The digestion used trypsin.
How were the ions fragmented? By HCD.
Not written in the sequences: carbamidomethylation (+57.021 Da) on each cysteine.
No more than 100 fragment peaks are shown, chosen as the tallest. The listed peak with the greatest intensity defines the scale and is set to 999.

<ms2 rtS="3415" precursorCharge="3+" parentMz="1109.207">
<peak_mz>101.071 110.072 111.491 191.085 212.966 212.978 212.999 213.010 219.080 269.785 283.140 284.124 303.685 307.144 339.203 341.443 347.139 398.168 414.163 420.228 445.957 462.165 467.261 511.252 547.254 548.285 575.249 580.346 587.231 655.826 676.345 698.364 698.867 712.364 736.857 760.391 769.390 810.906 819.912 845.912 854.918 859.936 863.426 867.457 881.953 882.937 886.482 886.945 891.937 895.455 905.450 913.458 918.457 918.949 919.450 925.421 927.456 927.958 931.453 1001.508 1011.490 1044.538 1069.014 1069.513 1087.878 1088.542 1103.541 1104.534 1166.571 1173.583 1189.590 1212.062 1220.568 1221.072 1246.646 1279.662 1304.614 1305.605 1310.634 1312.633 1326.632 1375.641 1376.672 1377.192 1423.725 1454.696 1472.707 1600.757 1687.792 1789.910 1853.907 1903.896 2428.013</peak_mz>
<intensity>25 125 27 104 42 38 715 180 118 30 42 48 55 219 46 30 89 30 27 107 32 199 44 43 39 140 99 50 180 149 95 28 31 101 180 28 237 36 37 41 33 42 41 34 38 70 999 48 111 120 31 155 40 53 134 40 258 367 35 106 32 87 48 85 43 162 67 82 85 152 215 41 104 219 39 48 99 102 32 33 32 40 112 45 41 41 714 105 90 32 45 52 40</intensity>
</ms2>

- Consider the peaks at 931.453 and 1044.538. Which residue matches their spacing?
  The interval measures 113.085 and matches leucine or isoleucine (L/I), residue mass 113.084.

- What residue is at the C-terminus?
  Lysine, i.e. K.

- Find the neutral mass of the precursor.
  3324.599 Da, calculated as (m/z − 1.00728) × 3.

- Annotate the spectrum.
  307.144 = y2; 420.228 = y3; 548.285 = y4; 676.345 = y5; 886.482 = y7; 1001.508 = y8; 1088.542 = y9; 1189.590 = y10; 1304.614 = y11; 1375.641 = y12; 1472.707 = y13; 736.857 = y13(2+); 1600.757 = y15; 1687.792 = y16; 219.080 = b2; 347.139 = b3; 462.165 = b4; 575.249 = b5; 931.453 = b8; 1044.538 = b9; 1173.583 = b10; 1310.634 = b11; 655.826 = b11(2+); 1423.725 = b12; 712.364 = b12(2+); 769.390 = b13(2+); 819.912 = b14(2+); 863.426 = b15(2+); 891.937 = b16(2+); 1853.907 = b17; 927.456 = b17(2+); 1069.014 = b20(2+); 1220.568 = b23(2+); 1454.696 = y13-H2O; 283.140 = b3-CH4SO; 398.168 = b4-CH4SO; 511.252 = b5-CH4SO; 867.457 = b8-CH4SO; 1246.646 = b11-CH4SO; 810.906 = b14-H2O(2+); 854.918 = b15-NH3(2+); 882.937 = b16-H2O(2+); 1789.910 = b17-CH4SO; 918.457 = b17-H2O(2+); 918.949 = b17-NH3(2+); 1212.062 = b23-NH3(2+); 191.085 = a2; 547.254 = a5; 1087.878 = parent-CH4SO(3+); 284.124 = int(PAD); 339.203 = int(PLQ); 467.261 = int(PLQQ); 580.346 = int(PLQQI); 587.231 = int(PADTSD); 101.071 = immonium Q; 110.072 = immonium H; 927.958 = b17(2+) 13C; 1069.513 = b20(2+) 13C; 1221.072 = b23(2+) 13C

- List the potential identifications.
  M(ox)AQDLKDIIEHLNTSGAPADTSDPLQQICK
How sure: secure, 99%

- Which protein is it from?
  Nuclear pore glycoprotein p62 (NUP62, P37198, Homo sapiens), residues 447 to 476.

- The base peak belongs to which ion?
  mz=886.482; ion=y7; description=the last 7 residues (PLQQICK), charge 1+

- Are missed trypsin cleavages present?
  1, namely after K6.